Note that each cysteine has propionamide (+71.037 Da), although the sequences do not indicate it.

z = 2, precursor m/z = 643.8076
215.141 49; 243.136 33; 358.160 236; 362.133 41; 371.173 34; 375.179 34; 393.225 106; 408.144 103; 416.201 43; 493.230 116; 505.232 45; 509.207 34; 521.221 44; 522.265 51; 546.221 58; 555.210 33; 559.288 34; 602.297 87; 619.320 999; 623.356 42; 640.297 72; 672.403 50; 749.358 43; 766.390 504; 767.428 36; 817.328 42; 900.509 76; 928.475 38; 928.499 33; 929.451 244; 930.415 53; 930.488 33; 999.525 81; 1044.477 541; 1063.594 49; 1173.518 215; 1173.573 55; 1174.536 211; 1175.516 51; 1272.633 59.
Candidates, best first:
* IEDYFPEFAR, probability 99%
Theoretical neutral mass: 1285.5979 Da
Precursor error: +2.1 ppm
Intensity explained: 71%
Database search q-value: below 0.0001
From protein: Guanine nucleotide-binding protein G(s) subunit alpha isoforms short (GNAS, P63092)
Organism: Homo sapiens
Order not fixed by the main ion series: F8-R10
Peak identities:
- 215.141: a2
- 243.136: b2
- 358.160: b3
- 375.179: y6-NH3^2
- 393.225: y3
- 493.230: a4
- 521.221: b4
- 522.265: y4
- 555.210: internal EDYF
- 602.297: y5-NH3
- 619.320: y5
- 749.358: y6-NH3
- 766.390: y6
- 929.451: y7
- 1044.477: y8
- 1173.518: y9
Looks chimeric with: IEGDMIVCAAYAHELPK, 3+, precursor 644.32. Ions: b5 546.221, y9 999.525, y10 1173.573, y11 1272.633

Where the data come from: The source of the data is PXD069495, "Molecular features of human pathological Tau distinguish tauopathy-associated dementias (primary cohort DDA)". The sample was sourced from Homo sapiens. The digesting enzyme was trypsin. Acquired on timsTOF Pro.